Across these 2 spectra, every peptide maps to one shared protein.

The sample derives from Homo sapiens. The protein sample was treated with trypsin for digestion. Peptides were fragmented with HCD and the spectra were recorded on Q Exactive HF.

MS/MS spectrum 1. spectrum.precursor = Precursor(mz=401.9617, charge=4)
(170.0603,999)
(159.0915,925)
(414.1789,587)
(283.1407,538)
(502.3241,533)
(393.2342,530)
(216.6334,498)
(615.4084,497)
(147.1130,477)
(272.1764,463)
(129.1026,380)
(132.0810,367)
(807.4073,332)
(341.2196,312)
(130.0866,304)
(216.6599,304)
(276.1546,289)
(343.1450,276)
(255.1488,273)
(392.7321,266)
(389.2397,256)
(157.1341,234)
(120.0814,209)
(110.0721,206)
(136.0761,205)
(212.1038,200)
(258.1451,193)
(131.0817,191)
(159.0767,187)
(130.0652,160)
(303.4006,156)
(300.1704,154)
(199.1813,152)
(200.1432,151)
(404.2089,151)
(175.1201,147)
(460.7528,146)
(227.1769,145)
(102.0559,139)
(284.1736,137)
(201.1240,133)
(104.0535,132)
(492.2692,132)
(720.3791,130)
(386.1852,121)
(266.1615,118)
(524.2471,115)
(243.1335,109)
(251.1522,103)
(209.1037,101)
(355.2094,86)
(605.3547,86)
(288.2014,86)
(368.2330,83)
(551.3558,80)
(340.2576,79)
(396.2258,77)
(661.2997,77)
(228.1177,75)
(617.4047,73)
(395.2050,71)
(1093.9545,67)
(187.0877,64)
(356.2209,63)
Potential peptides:
1) MPNALSALSDLHAHK 99%
Fragment assignments: 414.1789 b(4), 283.1407 int PNA, 147.1130 y(1), 129.1026 y(1)-H2O, 807.4073 y(7), 130.0866 y(1)-NH3, 343.1450 b(3), 110.0721 immonium H, 404.2089 y(7)++, 460.7528 y(8)++, 284.1736 y(2), 104.0535 immonium M, 492.2692 y(4), 720.3791 y(6), 386.1852 a(4), 266.1615 y(2)-H2O, 355.2094 y(3), 605.3547 y(5), 396.2258 int PNAL, 395.2050 y(7)-H2O++

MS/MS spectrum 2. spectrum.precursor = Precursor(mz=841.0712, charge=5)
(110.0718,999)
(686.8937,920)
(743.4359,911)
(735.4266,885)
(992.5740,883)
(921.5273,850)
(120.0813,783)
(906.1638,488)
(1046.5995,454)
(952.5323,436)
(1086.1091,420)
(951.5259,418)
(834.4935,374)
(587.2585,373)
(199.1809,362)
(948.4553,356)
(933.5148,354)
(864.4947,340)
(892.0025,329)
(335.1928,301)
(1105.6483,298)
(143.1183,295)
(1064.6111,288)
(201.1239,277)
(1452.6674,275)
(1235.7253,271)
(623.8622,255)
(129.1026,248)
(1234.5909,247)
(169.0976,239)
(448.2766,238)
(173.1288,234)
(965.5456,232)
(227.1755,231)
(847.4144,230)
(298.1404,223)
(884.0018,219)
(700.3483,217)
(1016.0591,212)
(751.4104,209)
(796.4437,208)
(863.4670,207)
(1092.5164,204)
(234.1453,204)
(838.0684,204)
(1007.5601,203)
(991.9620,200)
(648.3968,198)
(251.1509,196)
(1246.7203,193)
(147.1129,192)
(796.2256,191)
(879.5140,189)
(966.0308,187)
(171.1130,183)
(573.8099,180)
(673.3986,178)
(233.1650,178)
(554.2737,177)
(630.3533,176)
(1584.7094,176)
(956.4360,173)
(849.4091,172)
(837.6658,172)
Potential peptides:
1) LLSHCLLVTLAAHLPAEFTPAVHASLDKFLASVSTVLTSK 99%
Fragment assignments: 110.0718 immonium H, 686.8937 b(13)++, 743.4359 b(14)++, 735.4266 y(7), 992.5740 y(10), 921.5273 y(9), 120.0813 immonium F, 906.1638 y(26)+++, 952.5323 y(18)++, 1086.1091 y(21)++, 834.4935 y(8), 199.1809 a(2), 892.0025 b(17)++, 335.1928 y(3), 1105.6483 y(11), 143.1183 int AV-CO, 201.1239 int LS, 1235.7253 b(12), 129.1026 y(1)-H2O, 169.0976 int PA, 448.2766 y(4), 173.1288 int LS-CO, 965.5456 b(18)++, 227.1755 b(2), 298.1404 int PAE, 884.0018 y(17)++, 1016.0591 b(19)++, 234.1453 y(2), 648.3968 y(6), 251.1509 int HL, 147.1129 y(1), 879.5140 b(8), 171.1130 int AV, 554.2737 b(5), 837.6658 precursor-NH3^5

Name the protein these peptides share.
Hemoglobin subunit alpha (HBA1, P69905).

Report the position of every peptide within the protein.
MPNALSALSDLHAHK (77-91), LLSHCLLVTLAAHLPAEFTPAVHASLDKFLASVSTVLTSK (101-140).

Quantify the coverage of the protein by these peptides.
They cover 55 of 142 residues (39%).